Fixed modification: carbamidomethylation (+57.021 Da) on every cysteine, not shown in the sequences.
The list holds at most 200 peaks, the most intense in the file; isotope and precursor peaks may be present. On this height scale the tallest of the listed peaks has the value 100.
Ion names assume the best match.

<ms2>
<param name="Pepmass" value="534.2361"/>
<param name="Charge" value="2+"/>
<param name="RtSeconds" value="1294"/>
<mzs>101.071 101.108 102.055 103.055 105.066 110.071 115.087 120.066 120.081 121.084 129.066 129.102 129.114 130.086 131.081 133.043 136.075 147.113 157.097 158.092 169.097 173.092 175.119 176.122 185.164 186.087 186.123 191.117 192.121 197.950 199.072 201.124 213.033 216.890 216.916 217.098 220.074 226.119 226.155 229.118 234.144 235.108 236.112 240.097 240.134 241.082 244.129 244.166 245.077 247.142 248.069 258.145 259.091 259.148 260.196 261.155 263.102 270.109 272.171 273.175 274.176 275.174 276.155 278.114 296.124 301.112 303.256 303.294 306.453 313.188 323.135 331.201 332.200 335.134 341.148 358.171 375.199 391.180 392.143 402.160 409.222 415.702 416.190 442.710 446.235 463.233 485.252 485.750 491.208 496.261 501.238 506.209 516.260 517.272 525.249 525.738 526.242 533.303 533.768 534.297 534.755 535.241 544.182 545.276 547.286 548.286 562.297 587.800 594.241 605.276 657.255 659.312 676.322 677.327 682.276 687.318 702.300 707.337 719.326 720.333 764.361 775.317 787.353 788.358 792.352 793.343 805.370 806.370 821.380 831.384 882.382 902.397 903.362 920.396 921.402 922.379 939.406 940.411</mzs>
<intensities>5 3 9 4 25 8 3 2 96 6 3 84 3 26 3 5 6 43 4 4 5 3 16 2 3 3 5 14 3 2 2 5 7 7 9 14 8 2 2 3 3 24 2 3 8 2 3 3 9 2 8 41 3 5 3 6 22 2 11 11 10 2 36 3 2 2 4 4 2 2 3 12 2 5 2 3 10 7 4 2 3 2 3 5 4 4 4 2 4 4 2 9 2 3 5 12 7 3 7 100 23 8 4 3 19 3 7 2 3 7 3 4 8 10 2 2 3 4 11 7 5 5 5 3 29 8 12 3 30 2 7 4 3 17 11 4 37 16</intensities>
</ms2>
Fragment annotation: K immonium at 101.108, E immonium at 102.055, F immonium at 120.081, F immonium 13C at 121.084, y(1)-H2O at 129.102, y(1)-NH3 at 130.086, y(1) at 147.113, a(2) at 235.108, a(2) 13C at 236.112, y(2)-NH3 at 244.129, y(2) at 261.155, b(2) at 263.102, y(3)-NH3 at 358.171, y(3) at 375.199, b(3) at 392.143, y(4) at 446.235, y(5) at 547.286, y(5) 13C at 548.286, y(6) at 676.322, y(7)-H2O at 787.353, y(7)-H2O 13C at 788.358, y(7) at 805.370, y(7) 13C at 806.370, y(8) at 920.396, y(8) 13C at 921.402
Hits: {"FDEETANNK": 0.99}
Calculated monoisotopic mass: 1066.4567 Da | Error: +0.9 ppm | Backbone bonds with an ion: 8 of 8 | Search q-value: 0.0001 | Organism: Homo sapiens | Observed mass: 1066.458 Da | Stretches of unproven order: none

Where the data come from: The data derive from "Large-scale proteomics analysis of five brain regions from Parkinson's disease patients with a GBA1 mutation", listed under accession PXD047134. Biological source: Homo sapiens. Experimental condition: material: brain tissue; clinical group: idiopathic Parkinson's disease. The protein sample was treated with trypsin for digestion. These are HCD spectra acquired on Q Exactive HF.